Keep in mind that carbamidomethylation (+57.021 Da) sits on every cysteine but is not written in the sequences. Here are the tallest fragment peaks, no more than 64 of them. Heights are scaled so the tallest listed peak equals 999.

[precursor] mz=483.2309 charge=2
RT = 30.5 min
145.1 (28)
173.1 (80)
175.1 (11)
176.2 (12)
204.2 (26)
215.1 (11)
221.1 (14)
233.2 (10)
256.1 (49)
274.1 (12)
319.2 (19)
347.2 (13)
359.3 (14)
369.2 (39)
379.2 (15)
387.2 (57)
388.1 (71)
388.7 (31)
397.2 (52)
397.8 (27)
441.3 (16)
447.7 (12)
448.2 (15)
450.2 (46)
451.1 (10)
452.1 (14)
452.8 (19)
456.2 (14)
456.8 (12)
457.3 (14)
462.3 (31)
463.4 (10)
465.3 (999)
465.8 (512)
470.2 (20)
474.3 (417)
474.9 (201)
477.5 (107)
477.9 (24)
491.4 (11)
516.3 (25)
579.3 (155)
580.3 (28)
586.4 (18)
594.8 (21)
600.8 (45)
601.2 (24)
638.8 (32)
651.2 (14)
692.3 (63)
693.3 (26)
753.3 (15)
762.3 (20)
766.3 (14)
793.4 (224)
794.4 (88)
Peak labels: y2 +GK = 204.2; y4 +MD = 450.2; y5 +E = 579.3; y6 +I = 692.3; y7 +T = 793.4; y7^2 = 397.2; b2 +AT = 173.1; b4 +TI = 387.2; b5 +E = 516.3; b7 +MD = 762.3; b3-18 = 256.1; b4-18 = 369.2; a2 = 145.1; prec-18^2 = 474.3; y4 iso1 = 451.1; y5 iso1 = 580.3; y6 iso1 = 693.3; y7 iso1 = 794.4
Sequence: ATTIEMDGK
How sure: 0.99
Modified residues: none
Monoisotopic mass: 964.4535 Da
Precursor error: -6.5 ppm
From protein: Attractin/MKLN-like beta-propeller domain-containing protein (AB1Y20_010419, A0AB34IQQ6)
Protein positions: 458-466
Organism: Prymnesium parvum

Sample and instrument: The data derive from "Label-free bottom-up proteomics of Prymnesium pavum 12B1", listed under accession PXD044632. Organism(s): Prymnesium parvum. Experimental condition: strain: 12B1; material: lyophilized cell pellet; extract: tryptic peptides (urea/SDS lysate). The enzyme used for digestion was trypsin. MS2 spectra: CID, acquired on Orbitrap Fusion. Fragment masses are of low resolution, good to about 0.5 m/z.